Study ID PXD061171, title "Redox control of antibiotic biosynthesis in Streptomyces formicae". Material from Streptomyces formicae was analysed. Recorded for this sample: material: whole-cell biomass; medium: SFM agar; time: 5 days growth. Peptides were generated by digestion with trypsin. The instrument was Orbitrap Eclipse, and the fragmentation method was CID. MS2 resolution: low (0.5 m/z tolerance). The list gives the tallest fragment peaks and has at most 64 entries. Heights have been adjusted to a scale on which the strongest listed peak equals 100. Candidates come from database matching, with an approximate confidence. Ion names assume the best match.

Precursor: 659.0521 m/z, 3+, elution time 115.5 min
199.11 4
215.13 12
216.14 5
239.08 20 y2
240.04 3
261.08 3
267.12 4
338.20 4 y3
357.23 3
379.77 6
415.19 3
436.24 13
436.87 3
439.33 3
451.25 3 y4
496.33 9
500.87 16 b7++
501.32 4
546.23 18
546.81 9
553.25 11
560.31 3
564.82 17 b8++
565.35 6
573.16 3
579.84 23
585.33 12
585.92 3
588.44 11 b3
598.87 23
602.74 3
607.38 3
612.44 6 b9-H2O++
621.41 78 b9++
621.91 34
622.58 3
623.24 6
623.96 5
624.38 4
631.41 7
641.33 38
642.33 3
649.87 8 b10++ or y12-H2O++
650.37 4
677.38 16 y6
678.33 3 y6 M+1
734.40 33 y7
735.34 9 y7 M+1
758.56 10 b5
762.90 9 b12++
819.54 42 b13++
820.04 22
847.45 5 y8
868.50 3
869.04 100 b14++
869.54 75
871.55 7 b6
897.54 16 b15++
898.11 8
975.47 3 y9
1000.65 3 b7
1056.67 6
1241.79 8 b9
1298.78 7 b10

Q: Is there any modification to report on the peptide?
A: Yes. Modification list: a TMTpro tag on the N-terminus.

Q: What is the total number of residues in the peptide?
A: Residue count: 16.

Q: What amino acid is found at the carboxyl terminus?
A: It is tyrosine (Y).

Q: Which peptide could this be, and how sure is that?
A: [+304.2071]-AVLAVIEQIGPELVGY
Est. probability: 99%